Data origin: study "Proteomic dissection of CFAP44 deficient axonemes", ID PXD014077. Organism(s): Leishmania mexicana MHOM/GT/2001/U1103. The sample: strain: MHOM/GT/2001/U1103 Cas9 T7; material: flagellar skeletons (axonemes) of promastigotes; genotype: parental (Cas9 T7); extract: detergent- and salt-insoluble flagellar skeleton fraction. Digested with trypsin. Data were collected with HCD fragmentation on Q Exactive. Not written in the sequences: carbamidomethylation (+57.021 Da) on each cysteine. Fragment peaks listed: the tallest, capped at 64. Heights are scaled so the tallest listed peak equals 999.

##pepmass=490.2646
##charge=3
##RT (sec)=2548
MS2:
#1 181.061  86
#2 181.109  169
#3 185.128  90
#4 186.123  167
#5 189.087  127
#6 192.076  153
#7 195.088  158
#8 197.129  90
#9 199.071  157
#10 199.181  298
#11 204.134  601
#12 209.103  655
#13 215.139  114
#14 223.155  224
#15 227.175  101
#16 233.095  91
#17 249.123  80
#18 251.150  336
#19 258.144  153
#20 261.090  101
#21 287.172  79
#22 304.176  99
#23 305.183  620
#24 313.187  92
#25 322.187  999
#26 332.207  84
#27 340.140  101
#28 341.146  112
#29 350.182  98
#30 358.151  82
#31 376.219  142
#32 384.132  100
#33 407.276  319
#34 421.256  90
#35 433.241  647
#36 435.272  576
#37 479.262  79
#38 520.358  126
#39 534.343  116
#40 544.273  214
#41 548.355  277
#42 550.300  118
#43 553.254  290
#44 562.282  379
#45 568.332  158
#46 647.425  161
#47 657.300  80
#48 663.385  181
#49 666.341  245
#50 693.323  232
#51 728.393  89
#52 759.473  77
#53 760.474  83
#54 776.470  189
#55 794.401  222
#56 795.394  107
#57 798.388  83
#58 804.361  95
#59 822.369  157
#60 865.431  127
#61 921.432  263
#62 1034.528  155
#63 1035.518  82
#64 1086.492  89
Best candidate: ILAHLVEMEGATGK
Probability: 99%
Mods: none
Formula: C64H109N17O20S
Precursor mass error: -2.4 ppm
Matched intensity: 68%
Cleavages seen: 10 of 13
Order taken from the database: A3-H4, G13-K14
Peaks accounted for: y2 at 204.134, y3 at 305.183, y4 at 376.219, y5 at 433.241, y6 at 562.282, y7 at 693.323, y8 at 822.369, y9 at 921.432, y10 at 1034.528, b2 at 227.175, b4 at 435.272, b5 at 548.355, b6 at 647.425, b7 at 776.470, y2-H2O at 186.123, y3-H2O at 287.172, y6-H2O at 544.273, y8-H2O at 804.361, a2 at 199.181, a4 at 407.276, a5 at 520.358, internal AH-CO at 181.109, internal LA at 185.128, internal AH at 209.103, internal HL-CO at 223.155, internal EM-CO at 233.095, internal HL at 251.150, internal EM at 261.090, internal LAH at 322.187, internal AHLV at 421.256, internal HLVE at 479.262